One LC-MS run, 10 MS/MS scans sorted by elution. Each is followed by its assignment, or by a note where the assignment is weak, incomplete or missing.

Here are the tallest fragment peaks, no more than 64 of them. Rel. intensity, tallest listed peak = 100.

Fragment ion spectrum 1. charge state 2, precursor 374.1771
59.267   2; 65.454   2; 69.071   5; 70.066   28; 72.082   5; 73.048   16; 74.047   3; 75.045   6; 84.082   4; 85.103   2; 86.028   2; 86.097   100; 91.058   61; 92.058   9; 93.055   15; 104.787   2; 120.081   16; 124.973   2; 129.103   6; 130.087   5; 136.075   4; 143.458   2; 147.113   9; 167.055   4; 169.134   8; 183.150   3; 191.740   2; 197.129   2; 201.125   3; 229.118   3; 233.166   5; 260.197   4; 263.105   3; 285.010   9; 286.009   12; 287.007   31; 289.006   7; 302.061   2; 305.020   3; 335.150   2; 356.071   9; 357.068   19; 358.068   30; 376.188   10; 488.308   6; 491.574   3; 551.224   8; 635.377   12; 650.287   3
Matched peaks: no assignments
Top candidate: none found
Observed mass: 746.340 Da

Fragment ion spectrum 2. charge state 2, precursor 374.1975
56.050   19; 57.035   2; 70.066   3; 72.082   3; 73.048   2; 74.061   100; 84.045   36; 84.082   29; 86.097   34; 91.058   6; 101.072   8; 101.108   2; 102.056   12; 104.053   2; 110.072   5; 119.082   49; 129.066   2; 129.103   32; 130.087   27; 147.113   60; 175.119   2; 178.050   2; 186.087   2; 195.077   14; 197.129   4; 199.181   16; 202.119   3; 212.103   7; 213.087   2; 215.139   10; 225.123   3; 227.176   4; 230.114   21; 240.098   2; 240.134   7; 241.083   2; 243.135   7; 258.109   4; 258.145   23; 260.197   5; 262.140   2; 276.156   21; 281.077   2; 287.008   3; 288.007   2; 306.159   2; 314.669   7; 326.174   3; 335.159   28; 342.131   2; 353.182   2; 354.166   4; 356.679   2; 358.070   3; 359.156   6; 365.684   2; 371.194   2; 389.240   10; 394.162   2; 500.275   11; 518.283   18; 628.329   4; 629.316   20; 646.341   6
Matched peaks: 147.11 y1 +K | 260.20 y2 +L | 389.24 y3 +E | 518.28 y4 +E | 230.11 b3 +SAA | 359.16 b4 +E | 129.10 y1-H2O | 130.09 y1-NH3 | 500.28 y4-H2O | 212.10 b3-H2O | 202.12 a3 | 365.68 p-NH3^2 | 84.05 E-H2O immonium | 84.08 K-NH3 immonium | 86.10 L/I immonium | 101.11 K immonium | 102.06 E immonium
Top candidate: SAAEELK
Confidence: tentative
Runners-up: SAAELEK (doubtful)
Observed mass: 746.380 Da

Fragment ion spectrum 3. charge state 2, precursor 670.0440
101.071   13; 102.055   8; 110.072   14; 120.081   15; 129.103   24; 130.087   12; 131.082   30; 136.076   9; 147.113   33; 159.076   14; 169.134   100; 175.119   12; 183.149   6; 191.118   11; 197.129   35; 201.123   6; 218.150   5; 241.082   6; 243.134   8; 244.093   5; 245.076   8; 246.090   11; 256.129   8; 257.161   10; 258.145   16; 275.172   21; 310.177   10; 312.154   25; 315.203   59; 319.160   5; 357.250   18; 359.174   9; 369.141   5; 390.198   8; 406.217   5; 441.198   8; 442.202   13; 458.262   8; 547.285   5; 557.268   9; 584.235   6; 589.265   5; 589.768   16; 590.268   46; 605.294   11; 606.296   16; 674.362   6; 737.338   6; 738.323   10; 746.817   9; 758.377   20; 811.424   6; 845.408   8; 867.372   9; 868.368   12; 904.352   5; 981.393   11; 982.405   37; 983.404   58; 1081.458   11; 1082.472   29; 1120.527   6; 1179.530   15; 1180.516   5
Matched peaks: no assignments
Top candidate: unidentified
Observed mass: 1338.073 Da

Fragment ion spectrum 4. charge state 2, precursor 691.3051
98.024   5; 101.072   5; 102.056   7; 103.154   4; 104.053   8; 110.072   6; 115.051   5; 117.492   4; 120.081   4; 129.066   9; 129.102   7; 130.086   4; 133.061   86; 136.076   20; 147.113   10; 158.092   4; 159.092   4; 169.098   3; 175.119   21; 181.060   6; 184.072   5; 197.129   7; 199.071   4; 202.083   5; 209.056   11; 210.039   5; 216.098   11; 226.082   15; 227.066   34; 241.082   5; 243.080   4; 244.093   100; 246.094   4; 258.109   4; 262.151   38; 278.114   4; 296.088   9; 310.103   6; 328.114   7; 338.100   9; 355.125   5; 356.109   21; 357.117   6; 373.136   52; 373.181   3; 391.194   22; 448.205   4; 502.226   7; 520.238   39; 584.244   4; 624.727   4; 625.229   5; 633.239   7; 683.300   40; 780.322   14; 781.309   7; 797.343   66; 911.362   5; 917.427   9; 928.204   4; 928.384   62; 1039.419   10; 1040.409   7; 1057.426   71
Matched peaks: no assignments
Top candidate: not identified
Observed mass: 1380.596 Da

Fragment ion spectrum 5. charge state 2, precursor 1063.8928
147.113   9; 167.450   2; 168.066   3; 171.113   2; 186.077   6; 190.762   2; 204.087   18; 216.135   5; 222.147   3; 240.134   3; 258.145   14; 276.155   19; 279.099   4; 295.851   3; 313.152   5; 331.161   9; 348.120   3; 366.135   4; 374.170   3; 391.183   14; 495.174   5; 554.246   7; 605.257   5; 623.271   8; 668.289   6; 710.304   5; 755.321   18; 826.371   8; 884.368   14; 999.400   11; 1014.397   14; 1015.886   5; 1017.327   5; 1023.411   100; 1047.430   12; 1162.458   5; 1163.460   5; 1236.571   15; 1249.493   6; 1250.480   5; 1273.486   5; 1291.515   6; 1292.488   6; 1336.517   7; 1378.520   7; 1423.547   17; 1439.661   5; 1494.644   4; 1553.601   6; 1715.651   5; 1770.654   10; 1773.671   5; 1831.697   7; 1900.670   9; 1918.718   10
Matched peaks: no assignments
Top candidate: unidentified
Observed mass: 2125.771 Da

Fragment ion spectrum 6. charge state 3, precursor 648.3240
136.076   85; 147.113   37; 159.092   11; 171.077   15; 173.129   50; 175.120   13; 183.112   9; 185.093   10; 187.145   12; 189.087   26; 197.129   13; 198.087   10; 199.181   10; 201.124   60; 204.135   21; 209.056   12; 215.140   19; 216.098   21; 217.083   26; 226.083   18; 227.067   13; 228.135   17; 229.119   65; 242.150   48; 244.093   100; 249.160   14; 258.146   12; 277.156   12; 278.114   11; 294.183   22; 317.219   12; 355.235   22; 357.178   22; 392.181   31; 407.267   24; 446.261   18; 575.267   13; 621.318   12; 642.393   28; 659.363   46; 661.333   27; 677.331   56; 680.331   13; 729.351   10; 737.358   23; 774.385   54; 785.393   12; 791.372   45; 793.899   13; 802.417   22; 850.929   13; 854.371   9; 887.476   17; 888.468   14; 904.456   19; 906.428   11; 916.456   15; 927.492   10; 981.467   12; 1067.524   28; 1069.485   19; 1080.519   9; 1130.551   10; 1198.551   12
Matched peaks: 147.11 y1 +K | 294.18 y2 +F | 407.27 y3 +I | 204.14 y3^2 | 729.35 y11^2 | 201.12 b2 +IS | 258.15 b3 +G | 277.16 y2-NH3 | 906.43 y15-H2O^2 | 183.11 b2-H2O | 173.13 a2 | 136.08 Y immonium | 159.09 W immonium
Top candidate: ISGVEHFTWC(+57.02)YVGIFK
Confidence: doubtful
Observed mass: 1941.950 Da
Likely interfering peptide: VEYLNPSC(+57.02)SVK/2 at m/z 648.32, with 229.12 b2 | 392.18 b3 | 677.33 y6 | 791.37 y7 | 904.46 y8 | 1067.52 y9

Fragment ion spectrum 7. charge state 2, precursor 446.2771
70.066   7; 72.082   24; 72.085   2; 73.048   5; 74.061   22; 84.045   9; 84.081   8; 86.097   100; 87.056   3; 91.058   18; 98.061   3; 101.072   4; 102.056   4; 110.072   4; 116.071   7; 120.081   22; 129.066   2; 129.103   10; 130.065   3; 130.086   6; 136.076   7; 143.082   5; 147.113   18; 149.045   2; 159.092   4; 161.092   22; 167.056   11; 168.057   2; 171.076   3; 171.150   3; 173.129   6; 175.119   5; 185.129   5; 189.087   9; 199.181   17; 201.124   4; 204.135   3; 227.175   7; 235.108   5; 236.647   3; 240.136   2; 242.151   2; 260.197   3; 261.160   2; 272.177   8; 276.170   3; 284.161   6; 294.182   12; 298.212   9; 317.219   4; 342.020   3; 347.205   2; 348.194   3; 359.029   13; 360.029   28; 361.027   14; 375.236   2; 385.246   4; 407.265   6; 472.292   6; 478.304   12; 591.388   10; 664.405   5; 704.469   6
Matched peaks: 147.11 y1 +K | 204.14 y2 +G | 317.22 y3 +L | 201.12 b2 +SL | 348.19 b3 +F | 129.10 y1-H2O | 130.09 y1-NH3 | 173.13 a2 | 242.15 ALG internal | 84.08 K-NH3 immonium | 86.10 L/I immonium | 120.08 F immonium
Top candidate: SLFRALGK
Confidence: tentative
Runners-up: ERKAFLK (doubtful)
Observed mass: 890.540 Da

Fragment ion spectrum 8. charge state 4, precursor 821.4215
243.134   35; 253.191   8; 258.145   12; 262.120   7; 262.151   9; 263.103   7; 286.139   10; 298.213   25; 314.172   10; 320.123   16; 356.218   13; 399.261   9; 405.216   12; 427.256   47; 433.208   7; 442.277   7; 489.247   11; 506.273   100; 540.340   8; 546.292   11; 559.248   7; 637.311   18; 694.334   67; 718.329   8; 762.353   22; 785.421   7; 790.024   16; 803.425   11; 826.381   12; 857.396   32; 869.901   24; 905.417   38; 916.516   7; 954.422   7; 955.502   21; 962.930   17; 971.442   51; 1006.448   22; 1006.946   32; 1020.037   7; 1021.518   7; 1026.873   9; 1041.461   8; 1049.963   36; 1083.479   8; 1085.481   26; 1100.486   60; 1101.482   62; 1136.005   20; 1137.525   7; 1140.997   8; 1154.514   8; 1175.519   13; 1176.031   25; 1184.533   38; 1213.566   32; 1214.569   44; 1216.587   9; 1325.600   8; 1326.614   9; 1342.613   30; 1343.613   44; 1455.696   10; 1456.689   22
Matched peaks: no assignments
Top candidate: unassigned
Observed mass: 3281.657 Da

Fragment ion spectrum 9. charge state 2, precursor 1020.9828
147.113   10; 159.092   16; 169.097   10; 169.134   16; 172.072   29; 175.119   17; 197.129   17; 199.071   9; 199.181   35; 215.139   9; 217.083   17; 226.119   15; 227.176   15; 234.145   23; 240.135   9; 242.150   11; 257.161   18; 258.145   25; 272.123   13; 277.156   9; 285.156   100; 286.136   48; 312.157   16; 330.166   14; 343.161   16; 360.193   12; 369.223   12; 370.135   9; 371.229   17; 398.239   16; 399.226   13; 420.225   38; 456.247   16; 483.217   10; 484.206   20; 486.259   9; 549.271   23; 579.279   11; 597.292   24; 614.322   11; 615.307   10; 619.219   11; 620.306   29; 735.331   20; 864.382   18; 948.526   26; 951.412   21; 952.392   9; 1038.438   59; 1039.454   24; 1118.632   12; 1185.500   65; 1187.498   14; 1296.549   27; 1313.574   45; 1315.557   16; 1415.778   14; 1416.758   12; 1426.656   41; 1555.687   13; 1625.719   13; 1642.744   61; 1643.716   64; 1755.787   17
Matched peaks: no assignments
Top candidate: unassigned
Observed mass: 2039.951 Da

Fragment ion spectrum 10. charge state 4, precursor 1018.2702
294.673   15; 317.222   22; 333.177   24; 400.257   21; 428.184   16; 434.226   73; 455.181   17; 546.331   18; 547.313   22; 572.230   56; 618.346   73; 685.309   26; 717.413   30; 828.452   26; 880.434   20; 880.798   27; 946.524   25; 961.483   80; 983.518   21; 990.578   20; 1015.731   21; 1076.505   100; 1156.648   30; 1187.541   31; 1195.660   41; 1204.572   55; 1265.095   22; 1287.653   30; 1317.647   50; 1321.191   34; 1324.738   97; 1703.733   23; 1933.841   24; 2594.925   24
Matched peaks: no assignments
Top candidate: unknown
Observed mass: 4069.052 Da

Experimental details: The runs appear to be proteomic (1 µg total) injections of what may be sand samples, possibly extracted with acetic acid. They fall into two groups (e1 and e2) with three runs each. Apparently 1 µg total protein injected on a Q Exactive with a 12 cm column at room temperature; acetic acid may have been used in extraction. Peptides were generated by digestion with trypsin. Fragmentation was carried out by HCD.